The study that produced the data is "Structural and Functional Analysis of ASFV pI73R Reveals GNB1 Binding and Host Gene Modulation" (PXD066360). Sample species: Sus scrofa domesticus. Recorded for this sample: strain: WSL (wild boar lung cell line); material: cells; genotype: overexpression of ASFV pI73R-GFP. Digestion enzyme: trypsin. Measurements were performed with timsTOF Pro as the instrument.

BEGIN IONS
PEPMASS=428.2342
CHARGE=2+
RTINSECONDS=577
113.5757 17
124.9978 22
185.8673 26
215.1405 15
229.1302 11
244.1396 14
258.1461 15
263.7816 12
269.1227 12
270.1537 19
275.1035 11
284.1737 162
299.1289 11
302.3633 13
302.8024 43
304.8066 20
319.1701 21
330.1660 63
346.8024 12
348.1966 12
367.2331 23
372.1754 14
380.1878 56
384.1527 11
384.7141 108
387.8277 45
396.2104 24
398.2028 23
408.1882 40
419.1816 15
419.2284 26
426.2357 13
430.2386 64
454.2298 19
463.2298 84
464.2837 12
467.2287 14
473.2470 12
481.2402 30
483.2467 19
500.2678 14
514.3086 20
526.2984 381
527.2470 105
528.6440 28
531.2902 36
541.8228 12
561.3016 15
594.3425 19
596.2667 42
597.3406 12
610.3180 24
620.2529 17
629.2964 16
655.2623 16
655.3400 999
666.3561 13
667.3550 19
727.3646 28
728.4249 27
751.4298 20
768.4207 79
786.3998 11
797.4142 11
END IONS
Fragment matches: 655.3400 [y5]; 526.2984 [y4]; 284.1737 [y2]; 384.7141 [y6++]; 768.4207 [y6]; 330.1660 [b3]; 419.2284 [precursor-H2O++]; 319.1701 [y5-H2O++]; 372.1754 [internal-ELE]
Peptide candidates:
#1 SLELEHK (65%)